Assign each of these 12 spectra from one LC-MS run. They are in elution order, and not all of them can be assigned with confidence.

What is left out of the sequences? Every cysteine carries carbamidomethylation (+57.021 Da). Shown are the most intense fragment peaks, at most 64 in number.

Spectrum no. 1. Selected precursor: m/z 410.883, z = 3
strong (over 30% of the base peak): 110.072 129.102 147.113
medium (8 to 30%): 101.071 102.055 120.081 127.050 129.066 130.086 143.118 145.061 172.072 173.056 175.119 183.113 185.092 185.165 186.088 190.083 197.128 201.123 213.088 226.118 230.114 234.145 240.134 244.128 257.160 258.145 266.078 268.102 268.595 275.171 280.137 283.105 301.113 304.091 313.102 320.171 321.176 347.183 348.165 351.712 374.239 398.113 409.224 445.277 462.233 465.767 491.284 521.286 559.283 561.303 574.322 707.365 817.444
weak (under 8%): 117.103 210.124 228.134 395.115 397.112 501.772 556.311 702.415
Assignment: N[Deamidated]GQIDKEAVQK
Assignment confidence: very likely
Next best: NGQ[Deamidated]IDKEAVQK (long shot)
The fragments leave the site open.
Explained intensity: 45%
Order taken from the database: N1-G2
Explained peaks for the first candidate: 101.07 Q immonium, 102.06 E immonium, 129.10 y1-H2O, 130.09 y1-NH3, 145.06 a2, 147.11 y1, 173.06 b2, 257.16 y2-H2O, 258.15 y2-NH3, 275.17 y2, 283.11 b3-H2O, 301.11 b3, 351.71 y6^2+, 374.24 y3, 409.22 y7^2+, 445.28 y4, 465.77 y8^2+, 521.29 y9-NH3^2+, 556.31 y5-H2O, 574.32 y5, 702.42 y6, 817.44 y7

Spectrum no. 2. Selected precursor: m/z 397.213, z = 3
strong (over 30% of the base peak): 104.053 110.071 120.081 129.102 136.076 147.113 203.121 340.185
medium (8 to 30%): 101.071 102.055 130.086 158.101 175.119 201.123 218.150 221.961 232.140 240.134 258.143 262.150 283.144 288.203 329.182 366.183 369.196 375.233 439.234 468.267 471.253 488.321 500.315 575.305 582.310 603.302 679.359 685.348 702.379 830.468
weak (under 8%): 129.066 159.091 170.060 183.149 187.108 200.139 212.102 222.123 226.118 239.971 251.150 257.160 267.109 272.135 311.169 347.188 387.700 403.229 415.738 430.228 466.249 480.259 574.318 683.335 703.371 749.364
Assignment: MVEKQNIEAK
Assignment confidence: near certain
Explained intensity: 36%
Order taken from the database: M1-V2, N6-I7
Explained peaks: 101.07 Q immonium, 102.06 E immonium, 104.05 M immonium, 129.10 y1-H2O, 130.09 y1-NH3, 147.11 y1, 200.14 y2-H2O, 201.12 y2-NH3, 203.12 a2, 218.15 y2, 329.18 y3-H2O, 347.19 y3, 415.74 y7^2+, 471.25 y8-H2O^2+, 480.26 y8^2+, 574.32 y5, 685.35 y6-NH3, 702.38 y6, 830.47 y7

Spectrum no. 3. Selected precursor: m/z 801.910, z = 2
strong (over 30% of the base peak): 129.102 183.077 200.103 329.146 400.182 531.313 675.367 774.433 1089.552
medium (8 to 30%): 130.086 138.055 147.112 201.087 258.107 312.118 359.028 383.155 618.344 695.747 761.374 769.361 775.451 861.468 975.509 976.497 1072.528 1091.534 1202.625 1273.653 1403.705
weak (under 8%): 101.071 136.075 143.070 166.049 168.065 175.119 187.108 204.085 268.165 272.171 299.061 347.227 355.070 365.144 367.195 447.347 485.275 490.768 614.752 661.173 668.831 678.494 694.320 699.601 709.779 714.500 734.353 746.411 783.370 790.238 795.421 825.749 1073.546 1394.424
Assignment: AQEAINNSVGSPSSIK with an M+1 precursor
Assignment confidence: very likely
Explained intensity: 70%
Order taken from the database: A1-Q2, P12-S13, S14-I15
Explained peaks: 101.07 Q immonium, 129.10 y1-H2O, 130.09 y1-NH3, 147.11 y1, 183.08 b2-NH3, 187.11 internal SV, 200.10 b2, 201.09 internal EA, 258.11 internal QE, 312.12 b3-NH3, 329.15 b3, 347.23 y3, 383.16 b4-NH3, 400.18 b4, 531.31 y5, 618.34 y6, 675.37 y7, 774.43 y8, 861.47 y9, 975.51 y10, 1072.53 y11-NH3, 1089.55 y11, 1202.63 y12

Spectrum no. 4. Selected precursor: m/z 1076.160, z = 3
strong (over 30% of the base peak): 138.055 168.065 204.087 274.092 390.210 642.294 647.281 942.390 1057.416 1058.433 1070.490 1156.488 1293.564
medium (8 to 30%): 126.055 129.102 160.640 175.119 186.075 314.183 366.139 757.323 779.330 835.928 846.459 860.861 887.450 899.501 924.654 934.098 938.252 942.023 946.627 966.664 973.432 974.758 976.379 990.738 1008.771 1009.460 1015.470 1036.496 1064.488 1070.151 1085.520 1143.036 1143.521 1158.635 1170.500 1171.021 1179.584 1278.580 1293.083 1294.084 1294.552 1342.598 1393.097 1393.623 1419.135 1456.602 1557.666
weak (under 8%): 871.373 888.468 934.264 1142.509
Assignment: GKQQTESKGSFSIQYTYHVDANDHDQSR
Assignment confidence: near certain
Explained intensity: 45%
Order taken from the database: G1-Q3, E6-K8, G9-Q14, H24-D25, Q26-S27
Explained peaks: 175.12 y1, 314.18 b3, 390.21 y3, 642.29 y5, 647.28 y11^2+, 757.32 y6, 779.33 y13^2+, 860.86 y14^2+, 871.37 y7, 887.45 b8, 942.39 y8, 1057.42 y9, 1070.15 prec-H2O^3+, 1070.49 prec-NH3^3+, 1085.52 b19^2+, 1143.04 b20^2+, 1156.49 y10, 1170.50 y20^2+, 1293.08 b23^2+, 1293.56 y11, 1342.60 y23^2+, 1393.10 y24^2+, 1419.14 b25^2+, 1456.60 y12, 1557.67 y13

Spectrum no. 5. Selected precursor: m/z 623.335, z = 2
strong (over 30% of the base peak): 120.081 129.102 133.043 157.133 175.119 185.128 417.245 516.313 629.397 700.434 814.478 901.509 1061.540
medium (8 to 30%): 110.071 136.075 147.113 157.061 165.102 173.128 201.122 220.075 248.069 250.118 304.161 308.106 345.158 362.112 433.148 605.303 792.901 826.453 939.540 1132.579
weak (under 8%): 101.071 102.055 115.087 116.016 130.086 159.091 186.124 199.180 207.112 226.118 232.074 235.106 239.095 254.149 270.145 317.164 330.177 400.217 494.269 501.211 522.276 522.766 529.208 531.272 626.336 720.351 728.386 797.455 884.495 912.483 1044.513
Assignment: LACSNALVLER
Assignment confidence: near certain
Explained intensity: 64%
Order taken from the database: none
Explained peaks: 102.06 E immonium, 133.04 C(cam) immonium, 157.13 a2, 175.12 y1, 185.13 b2, 220.08 internal CS-CO, 232.07 internal AC, 248.07 internal CS, 304.16 y2, 317.16 a3, 345.16 b3, 362.11 internal CSN, 400.22 y3-NH3, 417.25 y3, 433.15 internal ACSN, 516.31 y4, 529.21 b5-NH3, 531.27 y9^2+, 629.40 y5, 700.43 y6, 797.46 y7-NH3, 814.48 y7, 901.51 y8, 1044.51 y9-NH3, 1061.54 y9, 1132.58 y10

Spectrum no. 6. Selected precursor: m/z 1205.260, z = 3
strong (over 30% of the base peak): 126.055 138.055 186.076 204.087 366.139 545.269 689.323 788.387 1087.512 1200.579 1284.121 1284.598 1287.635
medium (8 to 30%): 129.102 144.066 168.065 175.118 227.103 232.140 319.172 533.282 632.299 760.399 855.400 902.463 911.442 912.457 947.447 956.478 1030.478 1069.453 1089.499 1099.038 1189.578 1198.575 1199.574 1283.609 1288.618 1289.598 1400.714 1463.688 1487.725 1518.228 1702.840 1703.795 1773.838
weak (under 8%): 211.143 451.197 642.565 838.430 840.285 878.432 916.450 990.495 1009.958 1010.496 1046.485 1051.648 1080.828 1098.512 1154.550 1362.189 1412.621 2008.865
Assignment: QQCDTSHKTPFVSPLLASQSLSIGNQVGSPESGR with an M+1 precursor
Assignment confidence: likely
Next best: QQ[Deamidated]CDTSHKTPFVSPLLASQSLSIGNQVGSPESGR (long shot); QQCDTSHKTPFVSPLLASQ[Deamidated]SLSIGNQVGSPESGR (long shot)
Explained peaks for the first candidate: 175.12 y1, 211.14 internal PL, 227.10 internal PE, 232.14 y2, 319.17 y3, 545.27 y5, 632.30 y6, 689.32 y7, 788.39 y8, 840.29 b7-NH3, 855.40 b15-NH3^2+, 878.43 y18-H2O^2+, 911.44 b16-H2O^2+, 916.45 y9, 947.45 b17-NH3^2+, 990.50 b18-H2O^2+, 1030.48 y10, 1069.45 b9-NH3, 1087.51 y11, 1098.51 b20-NH3^2+, 1198.58 b22-NH3^2+, 1200.58 y12, 1287.64 y13, 1400.71 y14, 1412.62 b12-NH3, 1487.73 y15, 1702.84 y17

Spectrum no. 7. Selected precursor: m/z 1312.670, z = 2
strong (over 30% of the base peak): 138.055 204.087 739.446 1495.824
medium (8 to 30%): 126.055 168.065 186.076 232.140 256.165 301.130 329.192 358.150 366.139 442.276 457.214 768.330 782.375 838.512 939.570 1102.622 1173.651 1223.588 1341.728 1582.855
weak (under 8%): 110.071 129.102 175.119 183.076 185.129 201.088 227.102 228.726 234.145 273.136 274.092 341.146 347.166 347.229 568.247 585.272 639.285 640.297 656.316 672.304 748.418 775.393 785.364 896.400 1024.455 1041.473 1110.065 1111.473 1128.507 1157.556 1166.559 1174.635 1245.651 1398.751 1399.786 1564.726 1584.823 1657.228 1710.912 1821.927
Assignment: NWGVQAEQQSPGPAAYTVPSLLGPR with an M+1 precursor
Assignment confidence: very likely
Explained intensity: 55%
Order taken from the database: N1-W2, P13-A14, P19-L21, G23-P24
Explained peaks: 175.12 y1, 183.08 internal AE-H2O, 201.09 internal AE, 273.14 a2, 301.13 b2, 329.19 y3, 358.15 b3, 442.28 y4, 457.21 b4, 568.25 b5-NH3, 585.27 b5, 639.29 b6-NH3, 656.32 b6, 739.45 y7, 748.42 y15^2+, 768.33 b7-NH3, 785.36 b7, 838.51 y8, 896.40 b8-NH3, 939.57 y9, 1024.46 b9-NH3, 1041.47 b9, 1102.62 y10, 1111.47 b10-NH3, 1128.51 b10, 1173.65 y11, 1341.73 y13, 1398.75 y14, 1495.82 y15, 1582.86 y16, 1710.91 y17, 1821.93 y18-NH3

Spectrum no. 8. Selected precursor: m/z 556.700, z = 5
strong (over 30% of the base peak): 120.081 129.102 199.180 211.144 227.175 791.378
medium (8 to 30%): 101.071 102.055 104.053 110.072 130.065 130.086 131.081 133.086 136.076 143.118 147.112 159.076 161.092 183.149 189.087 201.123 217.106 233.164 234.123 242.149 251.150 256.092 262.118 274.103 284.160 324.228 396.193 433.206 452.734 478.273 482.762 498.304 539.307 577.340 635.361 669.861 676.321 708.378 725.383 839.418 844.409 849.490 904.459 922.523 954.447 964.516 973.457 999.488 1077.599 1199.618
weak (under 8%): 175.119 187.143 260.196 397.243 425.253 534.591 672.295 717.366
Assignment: IISTLANKNDEIQNFIDTLHHTLK with an M+1 precursor
Assignment confidence: toss-up
Next best: IISTLANKNDEIQ[Deamidated]NFIDTLHHTLK (long shot); IISTLAN[Deamidated]KNDEIQNFIDTLHHTLK (long shot); IISTLANKN[Deamidated]DEIQNFIDTLHHTLK (long shot)
Explained peaks for the first candidate: 101.07 Q immonium, 102.06 E immonium, 110.07 H immonium, 120.08 F immonium, 129.10 y1-H2O, 130.09 y1-NH3, 147.11 y1, 161.09 internal ST-CO, 189.09 internal ST, 199.18 a2, 201.12 internal IS, 227.18 b2, 234.12 internal NF-CO, 242.15 internal IQ, 251.15 internal LH, 260.20 y2, 262.12 internal NF, 397.24 b4-H2O, 425.25 y7^2+, 482.76 y8^2+, 498.30 y4, 539.31 y9^2+, 635.36 y5, 669.86 y11^2+, 725.38 y12-NH3^2+, 849.49 y7, 964.52 y8, 1077.60 y9, 1199.62 b11

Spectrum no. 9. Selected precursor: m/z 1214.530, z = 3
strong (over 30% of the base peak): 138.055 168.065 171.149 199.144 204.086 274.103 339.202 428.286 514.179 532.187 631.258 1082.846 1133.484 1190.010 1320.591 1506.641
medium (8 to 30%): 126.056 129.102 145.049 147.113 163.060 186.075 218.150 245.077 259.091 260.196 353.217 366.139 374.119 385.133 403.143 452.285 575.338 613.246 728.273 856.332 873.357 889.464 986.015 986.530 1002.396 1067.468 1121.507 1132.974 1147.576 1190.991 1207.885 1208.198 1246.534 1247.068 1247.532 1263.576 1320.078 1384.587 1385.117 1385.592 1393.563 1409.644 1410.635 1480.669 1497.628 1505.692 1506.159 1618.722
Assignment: TGDEEVNQEFINMNESDAHAFDEEWQSEVLK with an M+1 precursor
Assignment confidence: very likely
Explained intensity: 42%
Order taken from the database: T1-D3, N7-Q8, I11-N12, N14-H19, W25-Q26, S27-V29
Explained peaks: 129.10 y1-H2O, 147.11 y1, 260.20 y2, 274.10 b3, 374.12 internal DEE, 385.13 b4-H2O, 403.14 b4, 514.18 b5-H2O, 532.19 b5, 575.34 y5, 613.25 b6-H2O, 631.26 b6, 728.27 b7-NH3, 856.33 b8-NH3, 873.36 b8, 889.46 y7, 1002.40 b9, 1067.47 y18^2+, 1132.97 y19^2+, 1133.48 y19^2+ 13C, 1147.58 y9, 1190.01 b21^2+, 1208.20 prec-H2O^3+, 1246.53 y21^2+, 1247.53 b22^2+, 1320.08 y22^2+, 1320.59 y22^2+ 13C, 1384.59 y23^2+, 1409.64 y11, 1410.64 y11 13C, 1480.67 y12

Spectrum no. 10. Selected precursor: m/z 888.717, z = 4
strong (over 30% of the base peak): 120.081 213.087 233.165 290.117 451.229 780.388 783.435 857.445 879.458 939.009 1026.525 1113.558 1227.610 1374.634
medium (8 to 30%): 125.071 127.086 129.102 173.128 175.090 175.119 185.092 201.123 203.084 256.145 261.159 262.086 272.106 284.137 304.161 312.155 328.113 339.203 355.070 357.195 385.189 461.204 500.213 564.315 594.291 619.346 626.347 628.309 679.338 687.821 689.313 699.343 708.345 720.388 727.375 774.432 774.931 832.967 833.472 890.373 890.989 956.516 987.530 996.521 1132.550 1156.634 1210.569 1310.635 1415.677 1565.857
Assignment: FLPWTDKVPSFELDPDVPLQASLVHTTETIR
Assignment confidence: very likely
Explained intensity: 46%
Order taken from the database: F1-L2, P3-V8, P9-L13, P15-D16, P18-A21, S22-L23, T27-I30
Explained peaks: 120.08 F immonium, 175.12 y1, 233.17 a2, 261.16 b2, 312.16 internal PDV, 328.11 internal DPD, 339.20 internal PLQ, 385.19 internal PWT, 461.20 internal PSFE, 500.21 internal PWTD, 619.35 y5, 626.35 y17^3+, 628.31 internal PWTDK, 689.31 internal PSFELD, 720.39 y6, 727.38 internal PWTDKV, 774.43 y14-H2O^2+, 774.93 y14-H2O^2+ 13C, 783.44 y14^2+, 832.97 y15^2+, 833.47 y15^2+ 13C, 857.45 y7, 939.01 y17^2+, 956.52 y8, 987.53 b8, 996.52 y18^2+, 1156.63 y10, 1565.86 y14

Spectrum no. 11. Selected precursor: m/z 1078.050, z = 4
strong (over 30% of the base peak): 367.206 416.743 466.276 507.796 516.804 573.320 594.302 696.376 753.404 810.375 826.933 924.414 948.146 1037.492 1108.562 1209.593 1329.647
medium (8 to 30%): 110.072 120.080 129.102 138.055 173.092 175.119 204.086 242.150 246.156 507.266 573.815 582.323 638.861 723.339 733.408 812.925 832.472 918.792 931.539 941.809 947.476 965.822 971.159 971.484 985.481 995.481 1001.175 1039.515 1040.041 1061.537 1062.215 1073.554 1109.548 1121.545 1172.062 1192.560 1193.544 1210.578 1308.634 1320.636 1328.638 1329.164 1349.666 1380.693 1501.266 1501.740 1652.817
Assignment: RAALPSHVVTMLDNFPTN[Deamidated]LHPMSQLSAAVTALNSESNFAR
Assignment confidence: toss-up
Next best: RAALPSHVVTMLDNFPTNLHPMSQLSAAVTALNSESNFAR with an M+1 precursor (toss-up)
Deamidation and a 13C precursor both add about 1 Da.
Explained peaks for the first candidate: 110.07 H immonium, 120.08 F immonium, 173.09 internal TA, 175.12 y1, 242.15 internal QL, 246.16 y2, 367.21 b7^2+, 416.74 b8^2+, 466.28 b9^2+, 507.27 y4, 507.80 b10-H2O^2+, 516.80 b10^2+, 573.32 b11-H2O^2+, 573.82 b11-NH3^2+, 582.32 b11^2+, 594.30 y5, 638.86 b12^2+, 696.38 b13^2+, 723.34 y6, 733.41 b7, 753.40 b14^2+, 810.38 y7, 826.93 b15^2+, 832.47 b8, 924.41 y8, 931.54 b9, 1001.18 b28^3+, 1037.49 y9, 1040.04 b19^2+, 1073.55 prec-H2O^4+, 1108.56 b20^2+, 1192.56 y11-NH3, 1209.59 y11, 1308.63 y12, 1320.64 y25-NH3^2+, 1329.16 y25^2+, 1501.27 b28^2+

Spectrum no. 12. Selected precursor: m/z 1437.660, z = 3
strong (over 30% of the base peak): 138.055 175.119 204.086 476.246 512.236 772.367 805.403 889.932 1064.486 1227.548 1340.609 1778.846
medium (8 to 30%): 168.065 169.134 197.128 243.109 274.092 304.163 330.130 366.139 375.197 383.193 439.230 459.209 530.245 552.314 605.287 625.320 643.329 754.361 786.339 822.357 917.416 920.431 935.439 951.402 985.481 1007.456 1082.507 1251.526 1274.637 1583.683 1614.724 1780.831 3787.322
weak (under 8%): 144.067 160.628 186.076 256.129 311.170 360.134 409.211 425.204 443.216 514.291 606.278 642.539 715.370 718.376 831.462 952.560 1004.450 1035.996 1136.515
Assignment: TVEEAIEYFPESLCAQ[Deamidated]FAMDSLPVNQLYGSDSLETAER
Assignment confidence: likely
Next best: TVEEAIEYFPESLCAQFAMDSLPVNQLYGSDSLETAER with an M+1 precursor (long shot)
Explained peaks for the first candidate: 169.13 internal PV-CO, 175.12 y1, 197.13 internal PV, 243.11 internal NQ, 304.16 y2, 311.17 internal PVN, 330.13 internal EEA, 375.20 y3, 439.23 internal PVNQ, 443.22 internal EEAI, 459.21 b4, 476.25 y4, 512.24 b5-H2O, 530.25 b5, 552.31 internal PVNQL, 605.29 y5, 625.32 b6-H2O, 643.33 b6, 718.38 y6, 754.36 b7-H2O, 772.37 b7, 805.40 y7, 889.93 y16^2+, 917.42 b8-H2O, 920.43 y8, 935.44 b8, 1007.46 y9, 1064.49 y10, 1082.51 b9, 1227.55 y11, 1778.85 y16

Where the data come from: Derived from Homo sapiens. Experimental condition: material: ejaculated spermatozoa. The proteins had been digested by trypsin. The fragmentation method was HCD.